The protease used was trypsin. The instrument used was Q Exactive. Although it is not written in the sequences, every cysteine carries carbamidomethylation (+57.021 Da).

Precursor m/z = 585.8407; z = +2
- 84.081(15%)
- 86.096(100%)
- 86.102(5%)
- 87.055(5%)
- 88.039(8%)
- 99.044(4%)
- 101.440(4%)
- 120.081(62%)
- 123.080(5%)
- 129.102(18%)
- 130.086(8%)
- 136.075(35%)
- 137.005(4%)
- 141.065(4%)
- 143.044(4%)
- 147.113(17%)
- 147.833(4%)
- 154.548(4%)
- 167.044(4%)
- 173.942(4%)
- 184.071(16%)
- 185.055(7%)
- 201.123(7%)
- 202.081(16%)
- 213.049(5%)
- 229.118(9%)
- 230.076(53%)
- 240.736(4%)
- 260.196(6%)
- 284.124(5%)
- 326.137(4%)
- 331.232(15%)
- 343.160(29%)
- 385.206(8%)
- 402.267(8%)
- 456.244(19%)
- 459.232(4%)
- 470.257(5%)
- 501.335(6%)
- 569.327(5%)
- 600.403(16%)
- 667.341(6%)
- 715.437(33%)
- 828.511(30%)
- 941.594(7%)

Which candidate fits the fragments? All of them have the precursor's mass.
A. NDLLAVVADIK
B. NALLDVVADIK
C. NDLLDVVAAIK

NDLLDVVAAIK, candidate C.

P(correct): 0.99
Peak assignments: 147.113 y1, 260.196 y2, 331.232 y3, 402.267 y4, 501.335 y5, 600.403 y6, 715.437 y7, 828.511 y8, 941.594 y9, 230.076 b2, 343.160 b3, 456.244 b4, 129.102 y1-H2O, 130.086 y1-NH3, 213.049 b2-NH3, 326.137 b3-NH3, 87.055 a1, 202.081 a2, 201.123 DL-CO internal, 229.118 DL internal, 385.206 DVVA internal, 84.081 imm(K-NH3), 86.096 imm(L/I), 88.039 imm(D)